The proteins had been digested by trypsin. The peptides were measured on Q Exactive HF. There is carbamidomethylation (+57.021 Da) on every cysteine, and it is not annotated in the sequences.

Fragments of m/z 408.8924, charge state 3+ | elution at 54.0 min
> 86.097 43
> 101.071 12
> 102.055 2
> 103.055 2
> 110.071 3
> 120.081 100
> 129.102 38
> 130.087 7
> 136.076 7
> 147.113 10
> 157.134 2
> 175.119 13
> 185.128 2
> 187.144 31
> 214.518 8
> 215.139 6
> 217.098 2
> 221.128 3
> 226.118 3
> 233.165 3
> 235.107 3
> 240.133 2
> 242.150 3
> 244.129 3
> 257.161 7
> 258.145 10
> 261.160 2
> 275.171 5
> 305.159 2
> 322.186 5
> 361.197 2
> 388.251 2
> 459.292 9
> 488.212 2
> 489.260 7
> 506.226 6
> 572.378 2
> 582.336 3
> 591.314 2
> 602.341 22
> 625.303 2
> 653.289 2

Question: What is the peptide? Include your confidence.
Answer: FDDKFIALQK
Match confidence: 99%

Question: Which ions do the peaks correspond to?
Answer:
86.097  imm L/I
101.071  imm Q
120.081  imm F
129.102  y1-18
130.087  y1-17
147.113  y1
157.134  internal-IA-28
185.128  internal-IA
233.165  internal-FI-28
235.107  a2
242.150  internal-LQ
244.129  internal-DK
257.161  y2-18
258.145  y2-17
261.160  internal-FI
275.171  y2
388.251  y3
459.292  y4
488.212  b4-18
506.226  b4
572.378  y5
653.289  b5

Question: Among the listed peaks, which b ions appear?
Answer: b4 and b5.

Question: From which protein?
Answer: Sushi domain-containing protein (DPMN_063410, A0A9D4CBD6), residues 149 to 158.